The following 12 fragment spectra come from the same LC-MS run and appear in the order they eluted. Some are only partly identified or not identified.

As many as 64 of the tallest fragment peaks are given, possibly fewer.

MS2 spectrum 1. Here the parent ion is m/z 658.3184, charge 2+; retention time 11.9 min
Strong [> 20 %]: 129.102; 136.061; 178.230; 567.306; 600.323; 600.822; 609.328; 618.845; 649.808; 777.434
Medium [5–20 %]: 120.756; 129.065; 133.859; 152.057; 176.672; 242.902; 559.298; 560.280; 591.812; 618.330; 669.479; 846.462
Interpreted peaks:
| m/z | ion |
|---|---|
| 567.306 | y5 |
| 777.434 | y7 |
| 846.462 | y8-98 |
| 609.328 | parent-98^2 |
| 649.808 | parent-17^2 |
Peptide: QSRS[+79.9663]PLPSHAR 85%
Mass error: +2.2 ppm
Bonds covered: 2 of 10
Organism: Mus musculus

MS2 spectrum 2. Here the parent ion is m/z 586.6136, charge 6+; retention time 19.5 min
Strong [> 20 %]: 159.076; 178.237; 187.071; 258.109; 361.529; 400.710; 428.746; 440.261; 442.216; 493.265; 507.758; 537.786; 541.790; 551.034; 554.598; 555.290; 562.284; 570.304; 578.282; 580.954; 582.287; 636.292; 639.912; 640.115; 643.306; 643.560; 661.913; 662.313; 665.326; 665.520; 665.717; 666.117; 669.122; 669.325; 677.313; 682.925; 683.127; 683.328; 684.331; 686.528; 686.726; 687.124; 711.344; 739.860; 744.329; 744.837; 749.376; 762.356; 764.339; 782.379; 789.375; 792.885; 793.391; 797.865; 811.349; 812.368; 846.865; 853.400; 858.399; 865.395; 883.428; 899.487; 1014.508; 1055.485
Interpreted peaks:
| m/z | ion |
|---|---|
| 428.746 | y7^2 |
| 493.265 | y8^2 |
| 541.790 | y9^2 |
| 361.529 | y9^3 |
| 570.304 | y10^2 |
| 749.376 | y13^2 |
| 792.885 | y14^2 |
| 793.391 | y14^2 isotope |
Peptide: SSEEQKQQPPHSSSQQHSETQGPEFSRPPPR 60%

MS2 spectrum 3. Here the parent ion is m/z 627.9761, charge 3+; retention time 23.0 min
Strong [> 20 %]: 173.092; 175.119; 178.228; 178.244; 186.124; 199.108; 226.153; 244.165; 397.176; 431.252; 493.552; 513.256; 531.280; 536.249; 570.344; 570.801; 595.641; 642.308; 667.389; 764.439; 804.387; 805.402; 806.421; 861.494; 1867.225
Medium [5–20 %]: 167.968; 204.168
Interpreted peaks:
| m/z | ion |
|---|---|
| 175.119 | y1 |
| 667.389 | y6 |
| 764.439 | y7 |
| 861.494 | y8 |
| 431.252 | y8^2 |
| 173.092 | b2 |
| 806.421 | y15-98^2 |
| 199.108 | TP internal |
| 226.153 | KP internal |
Peptide: ATPTES[+79.9663]PEKPPPPAVQR 80%; ATPT[+79.9663]ESPEKPPPPAVQR 10%
Localization is not certain.
Organism: Mus musculus

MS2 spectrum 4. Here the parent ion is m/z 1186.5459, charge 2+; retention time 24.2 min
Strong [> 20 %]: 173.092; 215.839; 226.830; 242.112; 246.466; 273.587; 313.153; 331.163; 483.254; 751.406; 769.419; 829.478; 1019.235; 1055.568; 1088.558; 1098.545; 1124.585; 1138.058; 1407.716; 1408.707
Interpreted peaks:
| m/z | ion |
|---|---|
| 829.478 | y7 |
| 1055.568 | y9 |
| 173.092 | b2 |
| 331.163 | b4 |
| 1124.585 | y10-98 |
| 1407.716 | y13-98 |
| 242.112 | b3-18 |
| 313.153 | b4-18 |
| 483.254 | b6-18 |
| 769.419 | b9-98 |
| 1408.707 | y13-98 isotope |
Peptide: TASAVAGKT[+79.9663]PDAS[+79.9663]PEPKDQTLK 80%; TAS[+79.9663]AVAGKTPDAS[+79.9663]PEPKDQTLK 10%
Localization is not certain.
Organism: Mus musculus

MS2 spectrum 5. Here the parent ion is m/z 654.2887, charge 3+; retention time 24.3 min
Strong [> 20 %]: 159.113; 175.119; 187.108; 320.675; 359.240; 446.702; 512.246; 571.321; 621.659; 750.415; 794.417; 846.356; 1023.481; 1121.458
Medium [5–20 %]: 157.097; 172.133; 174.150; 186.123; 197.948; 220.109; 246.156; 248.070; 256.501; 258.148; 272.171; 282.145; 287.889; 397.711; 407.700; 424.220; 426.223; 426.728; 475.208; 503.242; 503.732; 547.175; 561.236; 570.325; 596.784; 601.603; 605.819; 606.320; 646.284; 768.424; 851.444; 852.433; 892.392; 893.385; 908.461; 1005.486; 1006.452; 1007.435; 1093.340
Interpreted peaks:
| m/z | ion |
|---|---|
| 175.119 | y1 |
| 246.156 | y2 |
| 359.240 | y3 |
| 571.321 | y5 |
| 892.392 | y8 |
| 446.702 | y8^2 |
| 475.208 | y9^2 |
| 320.675 | y6-98^2 |
| 794.417 | y8-98 |
| 397.711 | y8-98^2 |
| 851.444 | y9-98 |
| 426.223 | y9-98^2 |
| 908.461 | y10-98 |
| 426.728 | y9-98^2 isotope |
Peptide: [+42.0106]-GRYRS[+79.9663]VNGGPGS[+79.9663]PDLAR 85%; [+42.0106]-GRY[+79.9663]RSVNGGPGS[+79.9663]PDLAR 15%
Localization is not certain.
Mass error: +4.5 ppm
Bonds covered: 6 of 16
Organism: Mus musculus

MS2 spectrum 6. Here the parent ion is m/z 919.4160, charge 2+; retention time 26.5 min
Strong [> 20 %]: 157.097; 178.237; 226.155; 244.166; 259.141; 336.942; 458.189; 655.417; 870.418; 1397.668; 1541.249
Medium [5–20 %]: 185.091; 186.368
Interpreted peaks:
| m/z | ion |
|---|---|
| 244.166 | y2 |
| 655.417 | y6 |
| 185.091 | b2 |
| 458.189 | b5 |
| 226.155 | y2-18 |
| 1397.668 | y13-98 |
| 157.097 | a2 |
| 870.418 | parent-98^2 |
Peptide: SPSADQSLDDS[+79.9663]PSKVPK 75%; SPSADQS[+79.9663]LDDSPSKVPK 15%
Localization is not certain.
Organism: Mus musculus

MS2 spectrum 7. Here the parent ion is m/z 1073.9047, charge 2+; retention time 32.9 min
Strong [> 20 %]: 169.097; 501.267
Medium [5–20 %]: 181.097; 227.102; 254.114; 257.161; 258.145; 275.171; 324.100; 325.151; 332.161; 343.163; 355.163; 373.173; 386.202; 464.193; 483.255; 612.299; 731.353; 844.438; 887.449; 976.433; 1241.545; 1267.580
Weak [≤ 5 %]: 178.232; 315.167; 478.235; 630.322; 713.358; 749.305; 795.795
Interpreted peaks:
| m/z | ion |
|---|---|
| 275.171 | y2 |
| 501.267 | y4 |
| 630.322 | y5 |
| 731.353 | y6 |
| 844.438 | y7 |
| 257.161 | y2-18 |
| 258.145 | y2-17 |
| 386.202 | y3-18 |
| 483.255 | y4-18 |
| 612.299 | y5-18 |
| 713.358 | y6-18 |
| 254.114 | b3-98 |
| 325.151 | b4-98 |
| 749.305 | b7-98 |
| 324.100 | a3 |
| 169.097 | PA internal |
| 227.102 | EP internal |
| 332.161 | PAY internal |
| 355.163 | PEQ internal |
Peptide: SS[+79.9663]PAYC[+57.0215]TSS[+79.9663]SDITEPEQK 10%; SSPAYC[+57.0215]TS[+79.9663]S[+79.9663]SDITEPEQK 10%; SS[+79.9663]PAYC[+57.0215]TS[+79.9663]SSDITEPEQK 10%; SS[+79.9663]PAYC[+57.0215]TSSS[+79.9663]DITEPEQK 10%
Localization is not certain.

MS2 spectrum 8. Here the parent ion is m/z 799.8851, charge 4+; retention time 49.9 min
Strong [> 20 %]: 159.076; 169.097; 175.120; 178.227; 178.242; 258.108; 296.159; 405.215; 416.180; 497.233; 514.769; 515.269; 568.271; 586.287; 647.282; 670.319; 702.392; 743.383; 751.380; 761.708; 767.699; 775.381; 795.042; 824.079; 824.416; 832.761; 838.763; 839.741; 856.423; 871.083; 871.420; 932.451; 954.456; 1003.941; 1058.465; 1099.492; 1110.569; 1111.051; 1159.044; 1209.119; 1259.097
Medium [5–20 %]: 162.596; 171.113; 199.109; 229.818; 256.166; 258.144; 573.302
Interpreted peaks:
| m/z | ion |
|---|---|
| 175.120 | y1 |
| 775.381 | y7 |
| 514.769 | y9^2 |
| 871.083 | y24^3 |
| 159.076 | b2 |
| 416.180 | b4 |
| 586.287 | b6 |
| 1058.465 | b10 |
| 954.456 | y18-17^2 |
| 497.233 | b5-18 |
| 568.271 | b6-18 |
| 515.269 | y9^2 isotope |
Peptide: GTQEVAPPT[+79.9663]PLTPTSHTANTSPRPVSGMER 20%; GTQEVAPPTPLT[+79.9663]PTSHTANTSPRPVSGMER 15%; GTQEVAPPTPLTPTSHTANTS[+79.9663]PRPVSGMER 15%; GTQEVAPPTPLTPTS[+79.9663]HTANTSPRPVSGMER 5%
Localization is not certain.

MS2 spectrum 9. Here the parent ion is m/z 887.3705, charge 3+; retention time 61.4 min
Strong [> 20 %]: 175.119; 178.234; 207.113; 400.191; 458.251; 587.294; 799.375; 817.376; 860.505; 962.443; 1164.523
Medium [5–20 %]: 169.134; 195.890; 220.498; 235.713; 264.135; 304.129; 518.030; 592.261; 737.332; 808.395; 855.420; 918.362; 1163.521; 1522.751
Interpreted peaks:
| m/z | ion |
|---|---|
| 175.119 | y1 |
| 458.251 | y3 |
| 587.294 | y4 |
| 799.375 | y6 |
| 400.191 | y6^2 |
| 962.443 | y7 |
| 1163.521 | y9 |
| 1164.523 | y19-98^2 |
| 304.129 | b3-98 |
| 207.113 | a2 |
Peptide: SFS[+79.9663]VEREPQENNSNYPDEPWR 80%; S[+79.9663]FSVEREPQENNSNYPDEPWR 10%
Localization is not certain.
Organism: Mus musculus

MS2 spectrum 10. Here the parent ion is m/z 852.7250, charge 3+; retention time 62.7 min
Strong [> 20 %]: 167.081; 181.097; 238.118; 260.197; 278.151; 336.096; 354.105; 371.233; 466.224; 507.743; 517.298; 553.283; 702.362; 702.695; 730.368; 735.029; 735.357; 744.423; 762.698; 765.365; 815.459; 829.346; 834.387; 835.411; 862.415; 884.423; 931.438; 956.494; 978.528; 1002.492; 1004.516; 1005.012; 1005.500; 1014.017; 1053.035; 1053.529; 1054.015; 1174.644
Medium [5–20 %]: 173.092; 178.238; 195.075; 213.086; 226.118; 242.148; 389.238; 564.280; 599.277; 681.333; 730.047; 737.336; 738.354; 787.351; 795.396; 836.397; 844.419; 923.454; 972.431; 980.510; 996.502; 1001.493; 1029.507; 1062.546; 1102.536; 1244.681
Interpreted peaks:
| m/z | ion |
|---|---|
| 260.197 | y2 |
| 389.238 | y3 |
| 517.298 | y4 |
| 744.423 | y6 |
| 815.459 | y7 |
| 978.528 | y8 |
| 1174.644 | y10 |
| 173.092 | b2 |
| 354.105 | b3 |
| 371.233 | y3-18 |
| 1004.516 | y18-98^2 |
| 1053.035 | y19-98^2 |
| 336.096 | b3-18 |
| 564.280 | b6-98 |
| 553.283 | PNQGR internal |
| 1005.012 | y18-98^2 isotope |
| 1053.529 | y19-98^2 isotope |
Peptide: ATT[+79.9663]PPNQGRPDS[+79.9663]PVYANLQELK 95%
Mass error: +2.9 ppm
Bonds covered: 9 of 21
Organism: Mus musculus

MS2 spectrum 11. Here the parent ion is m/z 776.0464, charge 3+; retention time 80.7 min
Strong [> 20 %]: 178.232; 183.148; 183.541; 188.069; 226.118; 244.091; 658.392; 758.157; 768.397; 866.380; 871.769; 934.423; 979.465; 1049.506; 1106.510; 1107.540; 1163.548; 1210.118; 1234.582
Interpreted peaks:
| m/z | ion |
|---|---|
| 658.392 | y6 |
| 1049.506 | y10 |
| 1106.510 | y11 |
| 1163.548 | y12 |
| 1234.582 | y13 |
| 866.380 | b8 |
| 979.465 | b9 |
| 768.397 | b8-98 |
Peptide: GRSGS[+79.9663]IVELLAGGGSSC[+57.0215]SPVLSR 50%; GRS[+79.9663]GSIVELLAGGGSSC[+57.0215]SPVLSR 40%
Localization is not certain.
Organism: Mus musculus

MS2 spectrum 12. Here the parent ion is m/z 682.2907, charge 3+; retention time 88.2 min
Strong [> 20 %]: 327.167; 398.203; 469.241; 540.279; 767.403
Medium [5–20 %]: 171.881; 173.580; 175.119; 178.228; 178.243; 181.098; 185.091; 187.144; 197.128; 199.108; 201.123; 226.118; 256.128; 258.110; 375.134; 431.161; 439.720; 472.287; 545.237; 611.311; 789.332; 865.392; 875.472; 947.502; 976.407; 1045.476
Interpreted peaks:
| m/z | ion |
|---|---|
| 175.119 | y1 |
| 472.287 | y4 |
| 865.392 | y7 |
| 431.161 | b3 |
| 789.332 | b6 |
| 767.403 | y7-98 |
| 1045.476 | y9-98 |
Peptide: [+42.0106]-MQEMNLLPT[+79.9663]PES[+79.9663]PVTR 90%
Mass error: +2.7 ppm
Bonds covered: 5 of 15
Organism: Mus musculus

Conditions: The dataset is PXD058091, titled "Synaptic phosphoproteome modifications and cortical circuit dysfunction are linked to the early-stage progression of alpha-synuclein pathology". The sample originates from Mus musculus. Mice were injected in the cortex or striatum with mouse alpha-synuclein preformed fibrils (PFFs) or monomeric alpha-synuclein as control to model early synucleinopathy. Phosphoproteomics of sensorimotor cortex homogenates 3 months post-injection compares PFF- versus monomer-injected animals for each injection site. Sample conditions: strain: C57; material: sensorimotor cortex homogenate; treatment: alpha-synuclein preformed fibrils; time: 3 months post-injection; extract: phosphopeptide enrichment (PolyMAC). The peptides result from digestion with trypsin. Precursors were fragmented using HCD; instrument: Orbitrap Fusion Lumos.